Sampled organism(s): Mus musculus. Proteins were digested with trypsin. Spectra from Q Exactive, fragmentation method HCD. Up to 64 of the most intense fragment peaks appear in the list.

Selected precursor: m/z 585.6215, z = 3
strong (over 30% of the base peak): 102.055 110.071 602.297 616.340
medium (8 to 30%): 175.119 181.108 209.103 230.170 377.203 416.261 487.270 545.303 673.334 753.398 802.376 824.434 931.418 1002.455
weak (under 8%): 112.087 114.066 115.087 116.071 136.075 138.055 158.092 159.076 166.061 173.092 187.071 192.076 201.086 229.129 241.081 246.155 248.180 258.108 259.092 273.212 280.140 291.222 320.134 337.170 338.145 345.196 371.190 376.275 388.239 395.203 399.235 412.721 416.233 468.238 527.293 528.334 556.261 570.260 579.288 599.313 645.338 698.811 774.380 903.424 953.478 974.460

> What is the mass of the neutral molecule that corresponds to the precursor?
1753.843 Da, obtained as 3 × (m/z − 1.00728).

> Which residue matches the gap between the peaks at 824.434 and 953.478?
The gap comes to 129.044. The residue that fits is glutamate (E), residue mass 129.043.

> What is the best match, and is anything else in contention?
[+229.1629]-DAADAEEAHAEGLAR
Conf.: confident
Lower-ranked matches: none in contention

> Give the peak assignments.
110.07 [immonium H]; 616.34 [y6]; 602.30 [b4]; 102.06 [immonium E]; 802.38 [b6]; 673.33 [b5]; 931.42 [b7]; 175.12 [y1]; 545.30 [y5]; 416.26 [y4]; 377.20 [y7^2+]; 209.10 [int(AH)]; 753.40 [y7]; 1002.46 [b8]; 230.17 [tag ion]; 181.11 [int(AH-CO)]; 487.27 [b3]; 824.43 [y8]; 416.23 [b2]; 158.09 [y1-NH3]; 345.20 [b1]; 201.09 [int(AE)]; 258.11 [int(AAD)]; 229.13 [y2-NH3]; 903.42 [a7]; 774.38 [a6]; 953.48 [y9]; 320.13 [int(EAH-H2O)]; 371.19 [int(AEGL)]; 570.26 [b9^2+]; 412.72 [y8^2+]; 246.16 [y2]; 187.07 [int(AD)]; 241.08 [int(EE-H2O)]; 698.81 [b12^2+]; 173.09 [int(AE-CO)]; 338.15 [int(EAH)]; 112.09 [immonium R-NH3]; 527.29 [y5-H2O]; 259.09 [int(EE)]; 280.14 [int(AHA)]; 974.46 [a8]; 599.31 [y6-NH3]; 645.34 [a5]; 399.24 [y4-NH3]; 468.24 [y9-H2O^2+]; 388.24 [a2]; 159.08 [int(AD-CO)]

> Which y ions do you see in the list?
y1, y2, y4, y5, y6, y7, y8 and y9.

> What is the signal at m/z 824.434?
It is y8 at m/z 824.434: the last 8 residues (AHAEGLAR), charge 1+.